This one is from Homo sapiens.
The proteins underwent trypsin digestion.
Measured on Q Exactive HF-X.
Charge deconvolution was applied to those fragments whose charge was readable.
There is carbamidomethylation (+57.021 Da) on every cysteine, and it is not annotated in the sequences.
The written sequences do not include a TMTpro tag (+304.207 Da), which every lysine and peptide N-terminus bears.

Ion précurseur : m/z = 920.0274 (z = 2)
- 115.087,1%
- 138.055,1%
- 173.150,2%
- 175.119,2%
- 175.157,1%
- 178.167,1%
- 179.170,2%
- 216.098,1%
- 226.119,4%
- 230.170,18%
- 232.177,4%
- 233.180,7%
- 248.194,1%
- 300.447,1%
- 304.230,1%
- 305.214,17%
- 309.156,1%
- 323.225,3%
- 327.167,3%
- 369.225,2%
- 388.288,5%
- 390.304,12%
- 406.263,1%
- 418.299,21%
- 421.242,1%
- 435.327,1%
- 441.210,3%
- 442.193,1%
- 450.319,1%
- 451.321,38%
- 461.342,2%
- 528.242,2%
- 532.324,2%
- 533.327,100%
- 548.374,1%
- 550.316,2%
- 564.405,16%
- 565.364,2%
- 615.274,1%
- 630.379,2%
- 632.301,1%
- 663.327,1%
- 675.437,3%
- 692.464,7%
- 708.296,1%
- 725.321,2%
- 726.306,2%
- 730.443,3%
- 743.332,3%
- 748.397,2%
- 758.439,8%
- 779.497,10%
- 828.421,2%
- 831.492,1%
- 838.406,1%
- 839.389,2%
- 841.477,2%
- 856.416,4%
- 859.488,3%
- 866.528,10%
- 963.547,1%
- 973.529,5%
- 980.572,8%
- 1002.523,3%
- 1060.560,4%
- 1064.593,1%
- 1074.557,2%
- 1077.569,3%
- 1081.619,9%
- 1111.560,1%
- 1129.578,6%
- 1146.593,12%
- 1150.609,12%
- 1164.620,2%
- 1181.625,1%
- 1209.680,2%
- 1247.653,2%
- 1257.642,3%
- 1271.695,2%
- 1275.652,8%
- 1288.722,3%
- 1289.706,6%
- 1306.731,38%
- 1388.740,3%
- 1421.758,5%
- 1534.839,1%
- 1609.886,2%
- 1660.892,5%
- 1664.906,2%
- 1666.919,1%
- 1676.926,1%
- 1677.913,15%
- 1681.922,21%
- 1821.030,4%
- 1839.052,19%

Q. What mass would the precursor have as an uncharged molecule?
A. 1838.040 Da = 2 × (m/z − 1.00728).

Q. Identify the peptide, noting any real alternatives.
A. LDPQTNSSQIK
Match probability: 99%

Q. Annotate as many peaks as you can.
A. 216.098 -> int. TN, 226.119 -> int. PQ, 305.214 -> tag ion, 309.156 -> int. PQT-18, 327.167 -> int. PQT, 390.304 -> a1, 418.299 -> b1, 441.210 -> int. PQTN, 442.193 -> int. DPQT, 451.321 -> y1, 528.242 -> int. PQTNS, 533.327 -> b2, 564.405 -> y2, 615.274 -> int. PQTNSS, 630.379 -> b3, 675.437 -> y3-17, 692.464 -> y3, 730.443 -> a4, 758.439 -> b4, 779.497 -> y4, 831.492 -> a5, 841.477 -> b5-18, 859.488 -> b5, 866.528 -> y5, 963.547 -> y6-17, 973.529 -> b6, 980.572 -> y6, 1060.560 -> b7, 1064.593 -> y7-17, 1081.619 -> y7, 1129.578 -> b8-18, 1209.680 -> y8, 1247.653 -> a9, 1257.642 -> b9-18, 1275.652 -> b9, 1288.722 -> y9-18, 1289.706 -> y9-17, 1306.731 -> y9, 1388.740 -> b10, 1421.758 -> y10, 1839.052 -> precursor